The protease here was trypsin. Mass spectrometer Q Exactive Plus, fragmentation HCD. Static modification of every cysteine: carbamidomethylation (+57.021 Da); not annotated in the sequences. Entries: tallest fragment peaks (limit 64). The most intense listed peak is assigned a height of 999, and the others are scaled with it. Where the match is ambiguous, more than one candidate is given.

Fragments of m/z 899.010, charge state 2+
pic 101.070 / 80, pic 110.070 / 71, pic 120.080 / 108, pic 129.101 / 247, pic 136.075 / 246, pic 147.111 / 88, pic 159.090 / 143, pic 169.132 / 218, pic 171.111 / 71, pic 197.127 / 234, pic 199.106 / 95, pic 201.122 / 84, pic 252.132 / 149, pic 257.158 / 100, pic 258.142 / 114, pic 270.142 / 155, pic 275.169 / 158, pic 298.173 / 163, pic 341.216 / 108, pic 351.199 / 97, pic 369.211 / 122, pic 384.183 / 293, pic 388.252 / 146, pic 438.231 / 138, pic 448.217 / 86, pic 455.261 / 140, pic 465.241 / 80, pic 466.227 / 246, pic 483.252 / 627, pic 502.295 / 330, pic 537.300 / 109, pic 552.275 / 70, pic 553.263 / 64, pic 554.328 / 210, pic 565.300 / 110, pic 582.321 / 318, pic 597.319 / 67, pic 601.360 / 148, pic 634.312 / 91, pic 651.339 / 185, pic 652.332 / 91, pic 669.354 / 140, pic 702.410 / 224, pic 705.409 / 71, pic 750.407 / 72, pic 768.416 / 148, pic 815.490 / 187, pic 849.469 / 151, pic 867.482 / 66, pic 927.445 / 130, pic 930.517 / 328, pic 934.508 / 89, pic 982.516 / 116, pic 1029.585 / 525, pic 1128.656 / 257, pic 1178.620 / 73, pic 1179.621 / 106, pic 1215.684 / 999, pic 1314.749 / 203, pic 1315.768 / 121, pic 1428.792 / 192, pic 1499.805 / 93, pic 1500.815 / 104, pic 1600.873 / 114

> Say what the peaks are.
Imm-Q at 101.070 | y1-H2O at 129.101 | y1 at 147.111 | a2 at 169.132 | PT-CO internal at 171.111 | b2 at 197.127 | PT internal at 199.106 | TV internal at 201.122 | PTA-H2O internal at 252.132 | y2-H2O at 257.158 | y2-NH3 at 258.142 | PTA internal at 270.142 | y2 at 275.169 | b3 at 298.173 | a4 at 341.216 | b4-H2O at 351.199 | b4 at 369.211 | PTAN internal at 384.183 | y3 at 388.252 | b5-H2O at 465.241 | b5-NH3 at 466.227 | b5 at 483.252 | y4 at 502.295 | a6 at 554.328 | b6 at 582.321 | y5 at 601.360 | b7-H2O at 651.339 | b7-NH3 at 652.332 | b7 at 669.354 | y6 at 702.410 | b8-H2O at 750.407 | b8 at 768.416 | y7 at 815.490 | y16²⁺ at 849.469 | b9 at 867.482 | y8 at 930.517 | b10 at 982.516 | y9 at 1029.585 | y10 at 1128.656 | b12-H2O at 1178.620 | b12-NH3 at 1179.621 | y11 at 1215.684 | y12 at 1314.749 | y13 at 1428.792 | y15 at 1600.873

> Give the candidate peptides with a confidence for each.
VPTANVSVVDLTVNLQK
ID confidence: firm
Not ruled out: none in contention

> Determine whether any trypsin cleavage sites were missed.
No missed cleavages.

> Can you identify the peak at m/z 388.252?
mz=388.252; ion=y3; description=the last 3 residues (LQK), charge 1+

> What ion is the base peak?
m/z 1215.684 is identified as y11, representing the last 11 residues (SVVDLTVNLQK), charge 1+.